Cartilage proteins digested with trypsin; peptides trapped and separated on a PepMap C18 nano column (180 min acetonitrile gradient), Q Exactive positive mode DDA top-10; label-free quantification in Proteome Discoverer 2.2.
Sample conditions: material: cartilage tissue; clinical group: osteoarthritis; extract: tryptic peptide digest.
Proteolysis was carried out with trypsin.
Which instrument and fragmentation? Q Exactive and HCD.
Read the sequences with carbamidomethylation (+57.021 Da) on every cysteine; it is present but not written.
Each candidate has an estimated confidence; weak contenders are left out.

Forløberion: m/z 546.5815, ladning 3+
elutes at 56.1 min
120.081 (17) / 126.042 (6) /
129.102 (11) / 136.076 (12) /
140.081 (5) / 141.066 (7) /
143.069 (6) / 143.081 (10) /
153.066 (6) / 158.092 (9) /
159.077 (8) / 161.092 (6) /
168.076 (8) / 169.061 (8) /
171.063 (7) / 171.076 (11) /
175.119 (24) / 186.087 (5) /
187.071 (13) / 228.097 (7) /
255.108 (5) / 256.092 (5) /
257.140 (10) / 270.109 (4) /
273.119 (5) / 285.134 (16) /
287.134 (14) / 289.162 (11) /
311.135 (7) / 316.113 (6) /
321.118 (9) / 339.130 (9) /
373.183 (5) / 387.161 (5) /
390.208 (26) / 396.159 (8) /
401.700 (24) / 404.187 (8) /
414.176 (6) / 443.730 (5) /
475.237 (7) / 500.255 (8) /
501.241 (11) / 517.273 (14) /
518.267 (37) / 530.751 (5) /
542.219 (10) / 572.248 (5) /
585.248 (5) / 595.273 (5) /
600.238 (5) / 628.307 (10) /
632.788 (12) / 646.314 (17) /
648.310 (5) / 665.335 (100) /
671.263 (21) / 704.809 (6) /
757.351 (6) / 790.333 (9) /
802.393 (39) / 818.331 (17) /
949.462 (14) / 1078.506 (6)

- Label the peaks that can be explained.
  [(175.119, "y1 +R"), (289.162, "y3 +GG"), (390.208, "y4 +T"), (518.267, "y5 +Q"), (665.335, "y6 +F"), (802.393, "y7 +H"), (401.700, "y7++"), (949.462, "y8 +F"), (475.237, "y8++"), (1078.506, "y9 +E"), (632.788, "y11++ +GE"), (186.087, "b2 +QG"), (273.119, "b3 +S"), (373.183, "y4-NH3"), (500.255, "y5-H2O"), (501.241, "y5-NH3"), (648.310, "y6-NH3"), (530.751, "y9-H2O++"), (595.273, "y10-H2O++"), (168.076, "b2-H2O"), (169.061, "b2-NH3"), (255.108, "b3-H2O"), (256.092, "b3-NH3"), (542.219, "b6-H2O"), (671.263, "b7-H2O"), (818.331, "b8-H2O"), (158.092, "a2"), (141.066, "internal-TG-H2O"), (159.077, "internal-TG"), (187.071, "internal-GE"), (257.140, "internal-FH-CO"), (285.134, "internal-FH"), (287.134, "internal-QTG"), (316.113, "internal-GEE"), (414.176, "internal-EFH"), (120.081, "immonium F")]

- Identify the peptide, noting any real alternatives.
  1) QGSTGEEFHFQTGGR [99%]

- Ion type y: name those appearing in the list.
  y1, y3, y4, y5, y6, y7, y8, y9 and y11.

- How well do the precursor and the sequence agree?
  Expected m/z 546.5816; deviation -0.2 ppm.

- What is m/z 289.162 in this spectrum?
  That's y3 at m/z 289.162, in other words the last 3 residues (GGR), charge 1+.

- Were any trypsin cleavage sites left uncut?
  None.